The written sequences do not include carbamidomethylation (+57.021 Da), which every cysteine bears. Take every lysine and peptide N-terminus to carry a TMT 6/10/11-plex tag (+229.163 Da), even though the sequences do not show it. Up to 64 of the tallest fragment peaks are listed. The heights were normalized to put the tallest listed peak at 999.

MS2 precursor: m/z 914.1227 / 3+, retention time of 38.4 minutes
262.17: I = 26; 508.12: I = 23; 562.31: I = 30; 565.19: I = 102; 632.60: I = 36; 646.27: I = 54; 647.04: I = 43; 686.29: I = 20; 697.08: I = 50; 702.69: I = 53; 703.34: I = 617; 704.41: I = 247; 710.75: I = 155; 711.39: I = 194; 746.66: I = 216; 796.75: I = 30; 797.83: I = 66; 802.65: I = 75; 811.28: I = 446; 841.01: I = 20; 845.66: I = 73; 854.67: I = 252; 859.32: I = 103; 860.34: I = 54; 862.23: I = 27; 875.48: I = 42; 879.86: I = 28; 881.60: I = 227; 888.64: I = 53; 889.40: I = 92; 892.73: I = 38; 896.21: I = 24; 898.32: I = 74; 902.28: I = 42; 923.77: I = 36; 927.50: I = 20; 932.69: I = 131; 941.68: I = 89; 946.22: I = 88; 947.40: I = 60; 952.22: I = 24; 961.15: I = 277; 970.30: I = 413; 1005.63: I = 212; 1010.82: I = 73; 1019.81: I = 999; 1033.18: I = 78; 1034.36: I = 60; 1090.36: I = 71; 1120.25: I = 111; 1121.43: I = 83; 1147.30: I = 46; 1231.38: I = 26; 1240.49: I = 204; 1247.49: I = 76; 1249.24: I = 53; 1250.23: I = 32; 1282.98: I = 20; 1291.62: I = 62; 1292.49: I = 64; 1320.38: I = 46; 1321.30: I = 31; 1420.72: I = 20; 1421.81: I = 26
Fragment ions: b14(2+) at 1019.81, y7 at 703.34, b9(2+) at 811.28, b13(2+) at 970.30, b10(2+) or y17-18(2+) at 854.67, y7 13C at 704.41, b8(2+) at 746.66, b19(2+) at 1240.49, b7(2+) at 710.75, b12-18(2+) or b12-17(2+) at 932.69, y12 at 1120.25, y9 at 859.32, b5(2+) at 565.19, b11-17(2+) or b11-18(2+) at 889.40, b12(2+) at 941.68, y10 at 946.22, y12 13C at 1121.43, y11 at 1033.18, b6 at 1291.62, y10 13C at 947.40, y11 13C at 1034.36, y9 13C at 860.34, b6(2+) at 646.27, y13 at 1249.24, y14 at 1320.38, y13 13C at 1250.23, y14 13C at 1321.30, y2 at 262.17, b7 at 1420.72
Proposed sequence: KYTYNYEAESSSGVPGTADSR [almost certain]
Monoisotopic mass: 2739.3393 Da; Mass error: +2.5 ppm; Explained intensity: 69%; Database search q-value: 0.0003; Source protein: Apolipoprotein B-100 (APOB, P04114); Position in protein: 51-71; Precursor neutral mass: 2739.346 Da

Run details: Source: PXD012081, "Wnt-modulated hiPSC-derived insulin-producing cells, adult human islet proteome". In terms of species, the sample is from Homo sapiens. The sample: run type: fraction series; material: hiPSC-derived pancreatic endocrine cells and adult pancreatic islets (mixed in TMT pool); extract: basic pH reversed-phase peptide fraction. Protein cleavage by trypsin. Fragmentation was carried out by CID, with Orbitrap Fusion as the instrument. Fragment m/z values are accurate only to about 0.5.